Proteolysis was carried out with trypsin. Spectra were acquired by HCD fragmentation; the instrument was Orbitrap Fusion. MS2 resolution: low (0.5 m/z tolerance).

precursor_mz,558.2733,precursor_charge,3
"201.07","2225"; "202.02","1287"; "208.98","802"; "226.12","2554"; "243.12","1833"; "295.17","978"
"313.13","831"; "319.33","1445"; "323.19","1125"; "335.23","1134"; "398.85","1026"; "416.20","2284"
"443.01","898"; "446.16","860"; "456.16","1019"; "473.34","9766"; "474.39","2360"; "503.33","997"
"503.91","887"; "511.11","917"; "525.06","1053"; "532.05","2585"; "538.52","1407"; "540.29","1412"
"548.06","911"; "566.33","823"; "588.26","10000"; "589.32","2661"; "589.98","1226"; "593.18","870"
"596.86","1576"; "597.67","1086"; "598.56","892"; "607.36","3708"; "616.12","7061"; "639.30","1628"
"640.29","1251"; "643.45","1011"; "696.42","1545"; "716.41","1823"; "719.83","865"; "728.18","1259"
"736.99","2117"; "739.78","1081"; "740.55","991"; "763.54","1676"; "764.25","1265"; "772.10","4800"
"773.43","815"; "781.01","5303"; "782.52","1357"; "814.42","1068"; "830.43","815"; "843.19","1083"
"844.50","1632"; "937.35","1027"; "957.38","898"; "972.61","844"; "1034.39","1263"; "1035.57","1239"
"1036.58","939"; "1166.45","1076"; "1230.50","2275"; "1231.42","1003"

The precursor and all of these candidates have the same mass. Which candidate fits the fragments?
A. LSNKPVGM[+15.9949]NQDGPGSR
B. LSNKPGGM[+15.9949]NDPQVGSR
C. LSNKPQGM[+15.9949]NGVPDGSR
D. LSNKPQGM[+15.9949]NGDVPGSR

LSNKPVGM[+15.9949]NQDGPGSR, labeled A.

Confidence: confident
Peaks accounted for:
416.20: y4
473.34: y5
588.26: y6
716.41: y7
830.43: y8
1034.39: y10
1230.50: y12
616.12: y12^2+
736.99: y14^2+
201.07: b2
540.29: b5
639.30: b6
696.42: b7
957.38: b9
456.16: y5-17
474.39: y5 13C
589.32: y6 13C
1231.42: y12 13C